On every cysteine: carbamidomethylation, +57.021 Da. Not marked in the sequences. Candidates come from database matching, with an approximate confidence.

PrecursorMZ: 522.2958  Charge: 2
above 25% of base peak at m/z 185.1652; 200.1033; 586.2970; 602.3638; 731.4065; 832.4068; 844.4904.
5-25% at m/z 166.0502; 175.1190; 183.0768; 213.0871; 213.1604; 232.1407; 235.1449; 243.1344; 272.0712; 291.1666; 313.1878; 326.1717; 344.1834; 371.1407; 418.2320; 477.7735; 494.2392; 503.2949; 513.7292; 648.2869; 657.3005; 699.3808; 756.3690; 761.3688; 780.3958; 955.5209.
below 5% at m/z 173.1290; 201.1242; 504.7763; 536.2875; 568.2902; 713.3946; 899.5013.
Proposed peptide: AQIEVSQIR, firm, 99%
Chemical formula: C44H78N14O15 | Mass error: -0.1 ppm | Explained intensity: 47% | Bond coverage: 5 of 8 | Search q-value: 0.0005 | Neutral mass: 1042.577 Da | Residues the ladder does not order: A1-Q2, S6-I8
Labelled peaks: y7 (844.4904), y6 (731.4065), b2 (200.1033), y5 (602.3638), y4 (503.2949), b2-NH3 (183.0768), y8-NH3 (955.5209), y8-H2O++ (477.7735), b3 (313.1878), internal IE (243.1344), y1 (175.1190), y6-H2O (713.3946)
Likely interfering peptide: VIAIDDAAEK (2+, m/z 522.78): b2 (213.1604), y4 (418.2320), y6 (648.2869), y7 (761.3688), y8 (832.4068)

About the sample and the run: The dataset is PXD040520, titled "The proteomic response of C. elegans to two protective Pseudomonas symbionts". Taxonomy: Caenorhabditis elegans. The study asks how two protective Pseudomonas isolates from the natural C. elegans microbiota change the host proteome. Wild-type worms were raised on peptone-free medium plates with lawns of P. lurida MYb11, P. fluorescens MYb115 or the control E. coli OP50, and were harvested as young adults, with four biological replicates per diet. Sample conditions: material: whole body; genotype: wild type; treatment: Escherichia coli OP50 (control); time: 12 h post L4 (young adult); medium: peptone-free medium plates. The digest was prepared with trypsin. Instrument and fragmentation method: Orbitrap Fusion Lumos, HCD.